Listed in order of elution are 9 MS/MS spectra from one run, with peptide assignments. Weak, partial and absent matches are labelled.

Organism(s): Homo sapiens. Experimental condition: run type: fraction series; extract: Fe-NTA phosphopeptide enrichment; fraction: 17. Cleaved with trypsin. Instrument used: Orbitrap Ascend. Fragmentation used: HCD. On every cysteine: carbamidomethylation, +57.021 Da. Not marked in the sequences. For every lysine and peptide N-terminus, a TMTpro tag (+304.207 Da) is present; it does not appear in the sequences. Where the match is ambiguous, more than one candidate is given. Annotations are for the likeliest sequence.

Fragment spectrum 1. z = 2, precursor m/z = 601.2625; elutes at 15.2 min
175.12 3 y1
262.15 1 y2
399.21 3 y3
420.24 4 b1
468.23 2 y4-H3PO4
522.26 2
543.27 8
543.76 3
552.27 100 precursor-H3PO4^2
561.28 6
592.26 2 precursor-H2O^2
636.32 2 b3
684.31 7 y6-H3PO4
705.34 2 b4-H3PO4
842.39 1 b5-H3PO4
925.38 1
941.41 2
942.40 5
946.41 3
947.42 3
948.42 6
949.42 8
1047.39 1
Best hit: DSES(ph)HSR [0.98]
Elemental formula: C38[13C]7H74N13[15N]2O21P
Backbone bonds with an ion: 5 of 6
Protein match: Scaffold attachment factor B1 (SAFB, Q15424)

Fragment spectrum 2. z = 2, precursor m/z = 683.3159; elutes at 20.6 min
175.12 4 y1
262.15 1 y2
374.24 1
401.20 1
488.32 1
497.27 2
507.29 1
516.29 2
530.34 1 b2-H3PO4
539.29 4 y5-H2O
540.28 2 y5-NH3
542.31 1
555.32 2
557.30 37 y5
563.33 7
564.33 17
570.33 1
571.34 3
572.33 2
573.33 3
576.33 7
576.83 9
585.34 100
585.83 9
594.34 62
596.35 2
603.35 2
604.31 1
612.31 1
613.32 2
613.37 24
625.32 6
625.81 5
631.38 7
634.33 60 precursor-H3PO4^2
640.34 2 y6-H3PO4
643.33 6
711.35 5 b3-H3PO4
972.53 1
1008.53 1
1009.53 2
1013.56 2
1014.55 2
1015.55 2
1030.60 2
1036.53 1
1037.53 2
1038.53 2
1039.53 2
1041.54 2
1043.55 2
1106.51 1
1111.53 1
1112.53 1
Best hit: S(ph)RT(ph)PPTSR [0.95]
Elemental formula: C44[13C]7H91N15[15N]2O22P2
Backbone bonds with an ion: 3 of 7
Protein match: Serine/arginine repetitive matrix protein 2 (SRRM2, Q9UQ35)

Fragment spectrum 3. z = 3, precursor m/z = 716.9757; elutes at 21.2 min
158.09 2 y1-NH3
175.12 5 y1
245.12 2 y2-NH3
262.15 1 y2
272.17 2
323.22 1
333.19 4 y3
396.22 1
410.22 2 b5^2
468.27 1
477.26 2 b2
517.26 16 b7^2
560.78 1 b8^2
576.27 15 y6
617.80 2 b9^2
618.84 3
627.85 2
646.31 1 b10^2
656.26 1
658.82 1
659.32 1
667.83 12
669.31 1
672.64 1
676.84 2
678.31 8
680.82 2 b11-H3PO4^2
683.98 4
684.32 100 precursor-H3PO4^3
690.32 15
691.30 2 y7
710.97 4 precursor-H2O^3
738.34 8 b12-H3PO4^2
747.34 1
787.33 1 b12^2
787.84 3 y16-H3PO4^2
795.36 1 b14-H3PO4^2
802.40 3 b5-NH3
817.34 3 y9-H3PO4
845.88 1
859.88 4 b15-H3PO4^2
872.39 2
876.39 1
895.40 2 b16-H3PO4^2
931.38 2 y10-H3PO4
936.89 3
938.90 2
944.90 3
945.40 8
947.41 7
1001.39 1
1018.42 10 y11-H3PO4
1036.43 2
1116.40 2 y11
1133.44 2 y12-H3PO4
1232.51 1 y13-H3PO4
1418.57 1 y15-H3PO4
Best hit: GDRGEVDSNGS(ph)DGGEASR [0.99]
Elemental formula: C73[13C]7H131N26[15N]2O39P
Backbone bonds with an ion: 11 of 17
Protein match: Lysine-specific demethylase 3B (KDM3B, Q7LBC6)

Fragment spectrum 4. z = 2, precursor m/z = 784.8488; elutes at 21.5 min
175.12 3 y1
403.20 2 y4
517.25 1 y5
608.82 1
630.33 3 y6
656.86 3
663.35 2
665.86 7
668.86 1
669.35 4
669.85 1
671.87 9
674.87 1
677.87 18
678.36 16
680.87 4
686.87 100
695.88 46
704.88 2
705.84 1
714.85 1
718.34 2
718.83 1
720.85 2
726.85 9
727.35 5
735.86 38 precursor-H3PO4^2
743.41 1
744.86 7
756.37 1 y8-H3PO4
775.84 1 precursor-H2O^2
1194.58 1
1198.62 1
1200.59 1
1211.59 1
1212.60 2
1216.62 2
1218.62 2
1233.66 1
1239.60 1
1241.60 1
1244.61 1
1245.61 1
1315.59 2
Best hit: S(ph)SRGS(ph)LNGGNR [0.65]; else SS(ph)RGS(ph)LNGGNR [0.25]; else S(ph)S(ph)RGSLNGGNR [0.10]
The peaks do not settle the modification site.
Protein match: Bridge-like lipid transfer protein family member 1 (BLTP1, Q2LD37)

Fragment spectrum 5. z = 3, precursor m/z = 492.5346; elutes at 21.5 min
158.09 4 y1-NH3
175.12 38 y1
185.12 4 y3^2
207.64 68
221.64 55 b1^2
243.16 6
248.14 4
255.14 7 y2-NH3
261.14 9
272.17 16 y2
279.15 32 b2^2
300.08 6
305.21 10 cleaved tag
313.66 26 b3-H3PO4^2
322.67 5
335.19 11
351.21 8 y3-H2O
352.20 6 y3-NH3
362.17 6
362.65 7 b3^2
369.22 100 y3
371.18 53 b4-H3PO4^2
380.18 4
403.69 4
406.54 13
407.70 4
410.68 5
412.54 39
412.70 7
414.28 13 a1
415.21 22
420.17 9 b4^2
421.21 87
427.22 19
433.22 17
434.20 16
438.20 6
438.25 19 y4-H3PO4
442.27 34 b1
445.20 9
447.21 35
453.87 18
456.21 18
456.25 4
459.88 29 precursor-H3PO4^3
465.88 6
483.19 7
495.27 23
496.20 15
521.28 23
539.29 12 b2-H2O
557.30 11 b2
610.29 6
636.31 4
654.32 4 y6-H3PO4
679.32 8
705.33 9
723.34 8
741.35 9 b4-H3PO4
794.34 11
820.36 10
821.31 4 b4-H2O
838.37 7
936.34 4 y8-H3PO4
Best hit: HDS(ph)DTS(ph)PPR [0.85]; else HDS(ph)DT(ph)SPPR [0.10]
The peaks do not settle the modification site.
Elemental formula: C48[13C]7H89N15[15N]2O26P2
Backbone bonds with an ion: 7 of 8
Protein match: BUD13 homolog (BUD13, Q9BRD0)

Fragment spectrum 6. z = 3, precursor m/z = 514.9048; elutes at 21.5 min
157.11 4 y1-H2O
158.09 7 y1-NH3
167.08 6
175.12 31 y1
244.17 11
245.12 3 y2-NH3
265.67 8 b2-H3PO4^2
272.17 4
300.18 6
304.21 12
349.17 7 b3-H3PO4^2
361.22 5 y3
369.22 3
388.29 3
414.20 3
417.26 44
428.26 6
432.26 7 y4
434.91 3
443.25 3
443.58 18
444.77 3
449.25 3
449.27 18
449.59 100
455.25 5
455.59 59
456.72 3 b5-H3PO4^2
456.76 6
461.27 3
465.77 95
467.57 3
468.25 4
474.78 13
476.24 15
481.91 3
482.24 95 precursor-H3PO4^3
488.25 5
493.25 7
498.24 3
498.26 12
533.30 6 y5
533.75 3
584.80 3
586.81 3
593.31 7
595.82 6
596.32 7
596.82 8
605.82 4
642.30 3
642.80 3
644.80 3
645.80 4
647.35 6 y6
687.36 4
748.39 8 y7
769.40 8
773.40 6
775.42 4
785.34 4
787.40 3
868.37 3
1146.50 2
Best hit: S(ph)RS(ph)TNTAVSR [0.98]
Elemental formula: C49[13C]7H102N18[15N]2O26P2
Backbone bonds with an ion: 6 of 9
Protein match: Arginine and glutamate-rich protein 1 (ARGLU1, Q9NWB6)

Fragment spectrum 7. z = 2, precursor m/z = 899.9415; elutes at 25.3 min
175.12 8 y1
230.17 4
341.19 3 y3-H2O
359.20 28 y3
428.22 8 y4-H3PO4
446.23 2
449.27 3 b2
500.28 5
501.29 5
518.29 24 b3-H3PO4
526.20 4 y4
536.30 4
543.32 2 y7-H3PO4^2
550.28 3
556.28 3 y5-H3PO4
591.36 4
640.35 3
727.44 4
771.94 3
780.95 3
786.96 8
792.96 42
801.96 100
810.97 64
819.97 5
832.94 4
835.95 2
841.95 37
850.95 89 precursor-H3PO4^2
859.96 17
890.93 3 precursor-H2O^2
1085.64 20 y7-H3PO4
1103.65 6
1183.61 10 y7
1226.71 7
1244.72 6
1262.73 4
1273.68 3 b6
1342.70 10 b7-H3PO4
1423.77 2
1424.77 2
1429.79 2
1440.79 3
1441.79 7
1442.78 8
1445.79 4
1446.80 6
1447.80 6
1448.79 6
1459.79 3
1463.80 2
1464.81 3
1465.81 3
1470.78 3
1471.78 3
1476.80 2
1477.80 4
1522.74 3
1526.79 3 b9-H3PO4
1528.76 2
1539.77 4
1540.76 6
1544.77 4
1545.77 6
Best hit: GSS(ph)PKQS(ph)PSR [0.95]
Elemental formula: C57[13C]14H123N17[15N]4O28P2
Backbone bonds with an ion: 5 of 9
Protein match: Catenin delta-2 (CTNND2, Q9UQB3)

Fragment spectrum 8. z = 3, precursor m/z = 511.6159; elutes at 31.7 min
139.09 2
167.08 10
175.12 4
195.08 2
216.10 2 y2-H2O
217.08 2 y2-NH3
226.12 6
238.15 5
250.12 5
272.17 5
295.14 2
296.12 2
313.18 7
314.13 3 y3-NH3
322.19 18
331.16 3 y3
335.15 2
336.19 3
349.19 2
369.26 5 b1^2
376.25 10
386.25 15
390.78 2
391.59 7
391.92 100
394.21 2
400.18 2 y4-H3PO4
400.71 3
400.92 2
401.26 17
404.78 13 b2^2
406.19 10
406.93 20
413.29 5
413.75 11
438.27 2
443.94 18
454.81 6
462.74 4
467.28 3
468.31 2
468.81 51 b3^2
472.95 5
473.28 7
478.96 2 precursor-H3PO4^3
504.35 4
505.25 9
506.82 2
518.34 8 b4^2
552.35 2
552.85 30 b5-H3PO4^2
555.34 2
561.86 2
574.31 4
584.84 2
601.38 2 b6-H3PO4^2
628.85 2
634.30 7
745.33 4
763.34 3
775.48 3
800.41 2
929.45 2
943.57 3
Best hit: KAQVS(ph)PQS [0.99]
Elemental formula: C51[13C]14H112N13[15N]4O22P
Backbone bonds with an ion: 5 of 7
Protein match: Serine/arginine repetitive matrix protein 1 (SRRM1, Q8IYB3)

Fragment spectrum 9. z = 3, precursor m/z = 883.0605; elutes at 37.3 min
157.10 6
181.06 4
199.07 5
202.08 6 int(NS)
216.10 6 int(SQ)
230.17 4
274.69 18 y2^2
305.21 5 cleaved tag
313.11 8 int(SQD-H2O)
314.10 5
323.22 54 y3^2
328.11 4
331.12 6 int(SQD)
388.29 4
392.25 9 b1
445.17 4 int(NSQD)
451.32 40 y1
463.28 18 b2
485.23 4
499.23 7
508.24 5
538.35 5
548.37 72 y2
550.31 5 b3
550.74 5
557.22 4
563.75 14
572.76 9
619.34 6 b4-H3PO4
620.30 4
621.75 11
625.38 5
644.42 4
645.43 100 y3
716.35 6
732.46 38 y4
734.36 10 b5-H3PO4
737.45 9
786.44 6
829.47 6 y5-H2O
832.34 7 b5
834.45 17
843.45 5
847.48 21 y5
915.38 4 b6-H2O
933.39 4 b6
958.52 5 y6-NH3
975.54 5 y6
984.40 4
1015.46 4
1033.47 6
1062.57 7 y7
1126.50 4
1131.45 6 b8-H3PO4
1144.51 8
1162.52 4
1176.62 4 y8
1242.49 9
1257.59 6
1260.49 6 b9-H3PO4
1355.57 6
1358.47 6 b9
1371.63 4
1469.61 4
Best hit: SASS(ph)DTS(ph)EELNSQDSPPK [0.80]; else SASS(ph)DT(ph)SEELNSQDSPPK [0.15]
The peaks do not settle the modification site.
Protein match: Na(+)/H(+) exchange regulatory cofactor NHE-RF1 (NHERF1, O14745)